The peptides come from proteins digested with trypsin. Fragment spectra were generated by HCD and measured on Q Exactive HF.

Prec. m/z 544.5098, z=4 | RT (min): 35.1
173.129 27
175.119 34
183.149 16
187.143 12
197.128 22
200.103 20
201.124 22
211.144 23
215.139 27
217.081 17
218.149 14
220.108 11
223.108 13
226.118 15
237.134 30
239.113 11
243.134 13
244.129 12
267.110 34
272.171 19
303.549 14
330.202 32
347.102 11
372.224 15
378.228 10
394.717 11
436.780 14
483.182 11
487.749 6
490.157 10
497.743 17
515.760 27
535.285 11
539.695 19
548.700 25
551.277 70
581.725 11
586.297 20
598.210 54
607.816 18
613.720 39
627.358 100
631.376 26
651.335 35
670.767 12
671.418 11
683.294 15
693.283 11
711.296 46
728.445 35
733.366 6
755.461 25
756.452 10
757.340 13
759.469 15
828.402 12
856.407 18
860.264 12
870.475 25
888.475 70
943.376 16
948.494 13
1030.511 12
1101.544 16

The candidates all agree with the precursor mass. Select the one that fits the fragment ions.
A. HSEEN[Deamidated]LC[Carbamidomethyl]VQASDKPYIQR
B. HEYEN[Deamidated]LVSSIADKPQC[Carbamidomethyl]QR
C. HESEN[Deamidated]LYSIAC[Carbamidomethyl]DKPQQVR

The peptide is HESEN[Deamidated]LYSIAC[Carbamidomethyl]DKPQQVR (C). The number of matched b and y ions is 4 for A, 2 for B and 15 for C.

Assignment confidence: 99%
Annotation: 175.119 y1, 627.358 y5, 755.461 y6, 378.228 y6²⁺, 870.475 y7, 1030.511 y8, 515.760 y8²⁺, 1101.544 y9, 551.277 y9²⁺, 607.816 y10²⁺, 651.335 y11²⁺, 267.110 b2, 483.182 b4, 598.210 b5, 711.296 b6, 693.283 b6-H2O, 943.376 b8-H2O, 239.113 a2, 683.294 a6, 347.102 int AC[Carbamidomethyl]D